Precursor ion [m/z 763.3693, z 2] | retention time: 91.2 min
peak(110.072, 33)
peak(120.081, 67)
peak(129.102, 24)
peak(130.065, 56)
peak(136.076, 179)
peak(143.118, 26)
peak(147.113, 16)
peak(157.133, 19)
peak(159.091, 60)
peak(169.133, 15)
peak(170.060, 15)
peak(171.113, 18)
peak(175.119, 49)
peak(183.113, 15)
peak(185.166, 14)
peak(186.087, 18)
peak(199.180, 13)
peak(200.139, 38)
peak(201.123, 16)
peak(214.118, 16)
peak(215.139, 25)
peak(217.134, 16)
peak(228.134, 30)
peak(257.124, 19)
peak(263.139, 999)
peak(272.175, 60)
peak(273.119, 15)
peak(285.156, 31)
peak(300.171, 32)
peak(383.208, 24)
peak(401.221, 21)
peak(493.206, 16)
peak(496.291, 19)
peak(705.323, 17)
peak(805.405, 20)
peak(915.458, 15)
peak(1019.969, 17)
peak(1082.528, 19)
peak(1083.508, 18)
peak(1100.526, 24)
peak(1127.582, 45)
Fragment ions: y2+ +PF = 263.139, b2+ +WL = 300.171, b3+ +T = 401.221, b8+ = 915.458, b10+ +QG = 1100.526, b3-H2O+ = 383.208, b4-H2O+ = 496.291, b10-H2O+ = 1082.528, b10-NH3+ = 1083.508, a2+ = 272.175, internal GQ = 186.087, internal LT = 215.139, internal QSG = 273.119, immonium F = 120.081, immonium Y = 136.076, immonium W = 159.091
Leading candidate: WLTIEQSGQGYPF
Match probability: 90%
Chemical formula: C72H100N16O21 | Precursor mass error: -0.6 ppm | Share of listed intensity explained: 73% | Cleavages seen: 5 of 12 | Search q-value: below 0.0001 | From protein: Aldehyde dehydrogenase (Pden_0180, A1AYF2) | Location: 471-483 | Neutral mass: 1524.724 Da | Residues the ladder does not order: W1-L2, I4-G8, Q9-G10, P12-F13

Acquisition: The material is from Paracoccus denitrificans SD1. Sample conditions: material: cells. Proteins were subjected to digestion with trypsin. Tandem mass spectra were obtained on Orbitrap Exploris 480 by means of HCD fragmentation.